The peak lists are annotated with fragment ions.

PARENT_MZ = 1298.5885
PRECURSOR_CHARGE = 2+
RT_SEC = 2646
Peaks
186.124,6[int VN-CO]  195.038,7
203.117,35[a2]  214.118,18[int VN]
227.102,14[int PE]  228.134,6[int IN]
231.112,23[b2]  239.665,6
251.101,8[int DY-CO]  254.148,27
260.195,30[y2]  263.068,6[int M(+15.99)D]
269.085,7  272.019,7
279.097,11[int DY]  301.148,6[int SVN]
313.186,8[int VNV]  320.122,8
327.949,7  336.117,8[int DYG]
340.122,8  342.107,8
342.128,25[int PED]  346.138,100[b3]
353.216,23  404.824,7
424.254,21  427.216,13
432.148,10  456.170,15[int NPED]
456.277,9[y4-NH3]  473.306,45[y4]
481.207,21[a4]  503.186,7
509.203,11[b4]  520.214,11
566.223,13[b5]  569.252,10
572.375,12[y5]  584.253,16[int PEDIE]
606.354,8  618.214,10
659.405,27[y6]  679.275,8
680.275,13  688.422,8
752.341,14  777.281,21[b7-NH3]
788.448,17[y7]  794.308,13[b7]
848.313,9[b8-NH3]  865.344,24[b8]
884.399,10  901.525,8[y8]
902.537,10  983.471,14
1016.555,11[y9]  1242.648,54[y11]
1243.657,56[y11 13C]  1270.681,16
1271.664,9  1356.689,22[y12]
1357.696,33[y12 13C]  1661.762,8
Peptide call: (+26.02)-GFDYGNNAM(+15.99)DINPEDIESVNVLK
Posterior probability: 0.90
Calculated monoisotopic mass: 2595.1799 Da
Cleavages seen: 15 of 22
Organism: Flavobacterium johnsoniae

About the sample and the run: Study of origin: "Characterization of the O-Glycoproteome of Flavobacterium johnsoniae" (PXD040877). The sample was obtained from Flavobacterium johnsoniae UW101. Experimental condition: strain: UW101; material: soluble fraction; extract: SDS-PAGE gel bands, trypsin digest. Proteolysis: trypsin. Instrument used: Orbitrap Fusion Lumos.